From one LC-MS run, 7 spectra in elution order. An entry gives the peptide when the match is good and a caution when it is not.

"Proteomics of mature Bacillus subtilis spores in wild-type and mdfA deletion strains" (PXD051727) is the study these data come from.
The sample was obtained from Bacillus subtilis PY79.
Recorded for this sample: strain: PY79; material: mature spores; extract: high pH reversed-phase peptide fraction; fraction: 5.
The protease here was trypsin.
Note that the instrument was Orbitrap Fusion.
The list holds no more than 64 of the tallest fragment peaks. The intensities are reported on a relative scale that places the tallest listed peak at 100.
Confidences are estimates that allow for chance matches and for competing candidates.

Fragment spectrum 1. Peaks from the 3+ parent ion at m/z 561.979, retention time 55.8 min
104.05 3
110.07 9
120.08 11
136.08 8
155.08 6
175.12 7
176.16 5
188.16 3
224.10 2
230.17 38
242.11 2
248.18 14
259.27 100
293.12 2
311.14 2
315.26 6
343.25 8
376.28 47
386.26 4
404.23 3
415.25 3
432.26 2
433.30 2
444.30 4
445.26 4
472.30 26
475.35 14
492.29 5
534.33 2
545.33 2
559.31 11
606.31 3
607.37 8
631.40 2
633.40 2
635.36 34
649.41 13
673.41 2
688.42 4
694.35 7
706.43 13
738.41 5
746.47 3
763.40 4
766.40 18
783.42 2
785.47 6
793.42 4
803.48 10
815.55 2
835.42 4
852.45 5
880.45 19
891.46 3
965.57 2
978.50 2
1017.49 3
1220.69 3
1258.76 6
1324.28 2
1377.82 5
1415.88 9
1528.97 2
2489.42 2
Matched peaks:
m/z 376.28: y1
m/z 475.35: y2
m/z 649.41: y4
m/z 706.43: y5
m/z 803.48: y6
m/z 343.25: b1
m/z 472.30: b2
m/z 635.36: b3
m/z 766.40: b4
m/z 880.45: b5
m/z 631.40: y4-H2O
m/z 688.42: y5-H2O
m/z 785.47: y6-H2O
m/z 1017.49: b7-NH3
m/z 315.26: a1
m/z 444.30: a2
m/z 607.37: a3
m/z 738.41: a4
m/z 852.45: a5
m/z 155.08: int(PG)
m/z 224.10: int(PGS-H2O)
m/z 242.11: int(PGS)
m/z 104.05: Imm-M
m/z 136.08: Imm-Y
m/z 230.17: tag ion
Rank 1: [+229.1629]-LEYMNPGSSVK[+229.1629] with an M+1 precursor
Probability correct: 99%
Modifications: a TMT 6/10/11-plex tag on the N-terminus and a TMT 6/10/11-plex tag on K11 | Chemical formula: C69[13C]8H125N15[15N]2O22S | Theoretical neutral mass: 1681.9115 Da | Explained intensity: 54% | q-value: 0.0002 | From protein: Cysteine synthase (cysK, P37887) | Protein positions: 35-45 | Organism: Bacillus subtilis | Order not shown by the fragments: none

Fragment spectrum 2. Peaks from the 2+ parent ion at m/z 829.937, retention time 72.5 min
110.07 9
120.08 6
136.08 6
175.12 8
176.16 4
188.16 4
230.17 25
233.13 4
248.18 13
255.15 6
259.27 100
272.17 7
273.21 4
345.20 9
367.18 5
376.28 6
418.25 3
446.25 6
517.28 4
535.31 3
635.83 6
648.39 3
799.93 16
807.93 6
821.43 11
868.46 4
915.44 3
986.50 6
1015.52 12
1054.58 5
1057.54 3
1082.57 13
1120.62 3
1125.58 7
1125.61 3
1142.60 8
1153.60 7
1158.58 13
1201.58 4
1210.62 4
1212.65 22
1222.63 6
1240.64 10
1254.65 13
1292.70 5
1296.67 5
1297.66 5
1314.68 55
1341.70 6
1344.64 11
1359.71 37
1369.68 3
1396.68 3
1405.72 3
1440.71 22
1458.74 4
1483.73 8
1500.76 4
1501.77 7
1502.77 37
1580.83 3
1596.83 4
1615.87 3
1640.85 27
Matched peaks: no ion series assigned
Rank 1: not identified

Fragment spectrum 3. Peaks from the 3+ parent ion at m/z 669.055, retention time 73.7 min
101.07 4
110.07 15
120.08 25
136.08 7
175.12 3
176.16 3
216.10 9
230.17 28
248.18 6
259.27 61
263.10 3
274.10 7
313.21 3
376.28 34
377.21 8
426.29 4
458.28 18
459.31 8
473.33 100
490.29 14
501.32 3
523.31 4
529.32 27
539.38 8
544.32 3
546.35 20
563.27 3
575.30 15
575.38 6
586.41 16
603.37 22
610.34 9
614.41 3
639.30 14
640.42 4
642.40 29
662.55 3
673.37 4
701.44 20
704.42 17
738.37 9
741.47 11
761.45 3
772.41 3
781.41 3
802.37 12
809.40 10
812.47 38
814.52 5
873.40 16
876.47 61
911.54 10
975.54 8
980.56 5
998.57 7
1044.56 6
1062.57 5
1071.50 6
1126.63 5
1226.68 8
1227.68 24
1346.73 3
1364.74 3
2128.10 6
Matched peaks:
m/z 376.28: y1
m/z 473.33: y2
m/z 586.41: y3
m/z 701.44: y4
m/z 814.52: y5
m/z 377.21: b1
m/z 490.29: b2
m/z 603.37: b3
m/z 704.42: b4
m/z 761.45: b5
m/z 876.47: b6
m/z 975.54: b7
m/z 1062.57: b8
m/z 1226.68: y9-NH3
m/z 426.29: b2-CH4SO
m/z 539.38: b3-CH4SO
m/z 640.42: b4-CH4SO
m/z 812.47: b6-CH4SO
m/z 911.54: b7-CH4SO
m/z 998.57: b8-CH4SO
m/z 1044.56: b8-H2O
m/z 1126.63: b9-CH4SO
m/z 575.38: a3
m/z 274.10: int(TGD)
m/z 101.07: Imm-Q
m/z 230.17: tag ion
m/z 1227.68: y9-NH3 isotope
Rank 1: [+229.1629]-M[+15.9949]IITGDVSQIDLPK[+229.1629] with an M+1 precursor
Probability correct: 99%
Modifications: a TMT 6/10/11-plex tag on the N-terminus, oxidation on M1 and a TMT 6/10/11-plex tag on K14 | Chemical formula: C83[13C]8H156N18[15N]2O27S | Theoretical neutral mass: 2003.1379 Da | Explained intensity: 55% | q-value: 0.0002 | From protein: PhoH-like protein (phoH, P46343) | Protein positions: 260-273 | Organism: Bacillus subtilis | Order not shown by the fragments: none

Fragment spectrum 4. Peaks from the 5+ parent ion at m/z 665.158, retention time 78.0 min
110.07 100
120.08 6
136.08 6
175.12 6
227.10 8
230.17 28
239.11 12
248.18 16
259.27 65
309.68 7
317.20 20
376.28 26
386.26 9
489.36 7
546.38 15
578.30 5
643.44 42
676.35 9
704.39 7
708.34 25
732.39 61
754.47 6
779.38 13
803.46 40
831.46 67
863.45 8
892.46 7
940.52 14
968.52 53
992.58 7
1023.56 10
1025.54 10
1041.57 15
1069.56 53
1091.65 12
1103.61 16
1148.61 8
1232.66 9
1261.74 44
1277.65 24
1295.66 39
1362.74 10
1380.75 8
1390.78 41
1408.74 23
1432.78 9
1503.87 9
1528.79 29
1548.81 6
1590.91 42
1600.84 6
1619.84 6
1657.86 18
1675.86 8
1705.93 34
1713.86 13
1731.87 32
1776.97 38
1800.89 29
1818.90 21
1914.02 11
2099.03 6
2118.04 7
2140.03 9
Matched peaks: no ion series assigned
Rank 1: not identified

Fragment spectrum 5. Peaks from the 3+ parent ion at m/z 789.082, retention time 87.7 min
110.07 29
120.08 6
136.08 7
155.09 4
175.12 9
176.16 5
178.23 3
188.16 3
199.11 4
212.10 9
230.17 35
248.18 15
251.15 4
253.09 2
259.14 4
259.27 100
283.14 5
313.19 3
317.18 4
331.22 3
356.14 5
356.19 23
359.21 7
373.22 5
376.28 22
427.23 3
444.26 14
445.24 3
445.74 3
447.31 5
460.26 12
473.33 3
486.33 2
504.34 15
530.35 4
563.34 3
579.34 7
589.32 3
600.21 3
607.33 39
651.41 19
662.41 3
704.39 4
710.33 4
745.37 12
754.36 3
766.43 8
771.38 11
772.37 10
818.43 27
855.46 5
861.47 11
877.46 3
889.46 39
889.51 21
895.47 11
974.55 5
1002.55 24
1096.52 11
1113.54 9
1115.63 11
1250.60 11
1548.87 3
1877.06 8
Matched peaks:
m/z 376.28: y1
m/z 447.31: y2
m/z 504.34: y3
m/z 651.41: y4
m/z 766.43: y5
m/z 895.47: y6
m/z 1113.54: y7
m/z 1250.60: y8
m/z 359.21: b1
m/z 460.26: b2
m/z 607.33: b3
m/z 704.39: b4
m/z 818.43: b5
m/z 889.46: b6
m/z 1002.55: b7
m/z 1115.63: b8
m/z 486.33: y3-H2O
m/z 877.46: y6-H2O
m/z 1096.52: y7-NH3
m/z 589.32: b3-H2O
m/z 331.22: a1
m/z 579.34: a3
m/z 861.47: a6
m/z 974.55: a7
m/z 212.10: int(PN)
m/z 251.15: int(LH)
m/z 283.14: int(PNA)
m/z 356.14: int(HW[+31.9898])
m/z 600.21: int(HW[+31.9898]ED)
m/z 110.07: Imm-H
m/z 120.08: Imm-F
m/z 230.17: tag ion
Rank 1: [+229.1629]-ETFPNALLHW[+31.9898]EDFGAK[+229.1629]
Probability correct: 90%
Modifications: a TMT 6/10/11-plex tag on the N-terminus, dioxidation on W10 and a TMT 6/10/11-plex tag on K16 | Chemical formula: C104[13C]8H163N23[15N]2O31 | Theoretical neutral mass: 2364.2156 Da | Explained intensity: 57% | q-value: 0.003 | From protein: NAD-dependent malic enzyme 3 (malS, O34389) | Protein positions: 239-254 | Organism: Bacillus subtilis | Order not shown by the fragments: none

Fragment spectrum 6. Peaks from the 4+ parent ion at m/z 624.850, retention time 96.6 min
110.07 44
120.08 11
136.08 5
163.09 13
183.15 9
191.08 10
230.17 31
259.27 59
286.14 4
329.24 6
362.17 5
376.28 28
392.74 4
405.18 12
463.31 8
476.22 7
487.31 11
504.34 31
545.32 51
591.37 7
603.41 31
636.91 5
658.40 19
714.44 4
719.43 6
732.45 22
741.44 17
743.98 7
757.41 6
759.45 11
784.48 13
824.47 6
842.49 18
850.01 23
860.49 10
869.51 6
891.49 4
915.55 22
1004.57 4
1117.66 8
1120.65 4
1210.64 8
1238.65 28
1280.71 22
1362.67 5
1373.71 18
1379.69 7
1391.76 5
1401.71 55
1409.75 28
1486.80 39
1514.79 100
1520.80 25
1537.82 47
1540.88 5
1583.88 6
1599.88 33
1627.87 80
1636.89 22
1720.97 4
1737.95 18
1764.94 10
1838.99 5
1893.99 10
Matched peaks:
m/z 376.28: y1
m/z 504.34: y2
m/z 603.41: y3
m/z 732.45: y4
m/z 869.51: y5
m/z 1537.82: y10
m/z 1636.89: y11
m/z 1737.95: y12
m/z 1838.99: y13
m/z 329.24: b1
m/z 545.32: b3
m/z 658.40: b4
m/z 759.45: b5
m/z 860.49: b6
m/z 1238.65: b9
m/z 1401.71: b10
m/z 1514.79: b11
m/z 1627.87: b12
m/z 1764.94: b13
m/z 1893.99: b14
m/z 487.31: y2-NH3
m/z 714.44: y4-H2O
m/z 1391.76: y9-H2O
m/z 1520.80: y10-NH3
m/z 741.44: b5-H2O
m/z 842.49: b6-H2O
m/z 1373.71: a10
m/z 1486.80: a11
m/z 1599.88: a12
m/z 110.07: Imm-H
m/z 136.08: Imm-Y
m/z 230.17: tag ion
Rank 1: [+229.1629]-VTDLTTVQEYLLHEVQK[+229.1629] with a sodium ion in place of a proton (+21.982 Da) (unlocalised)
Probability correct: 90%
From protein: DNA-directed RNA polymerase subunit beta' (rpoC, P37871) | Protein positions: 1037-1053 | Organism: Bacillus subtilis

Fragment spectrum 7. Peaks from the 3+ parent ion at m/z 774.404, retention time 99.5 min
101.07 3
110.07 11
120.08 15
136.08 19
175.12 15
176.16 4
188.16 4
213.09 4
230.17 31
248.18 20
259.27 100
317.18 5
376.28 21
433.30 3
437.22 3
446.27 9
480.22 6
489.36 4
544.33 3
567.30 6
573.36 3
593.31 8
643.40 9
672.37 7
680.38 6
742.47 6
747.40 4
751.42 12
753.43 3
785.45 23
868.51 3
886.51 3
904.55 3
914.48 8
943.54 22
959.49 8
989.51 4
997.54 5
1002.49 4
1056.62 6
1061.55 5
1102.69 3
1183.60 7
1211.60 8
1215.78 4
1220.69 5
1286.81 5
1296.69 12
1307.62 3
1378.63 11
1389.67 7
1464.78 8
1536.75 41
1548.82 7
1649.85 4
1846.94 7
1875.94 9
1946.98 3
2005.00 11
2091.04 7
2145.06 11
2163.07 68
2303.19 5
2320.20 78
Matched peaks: no ion series assigned
Rank 1: unidentified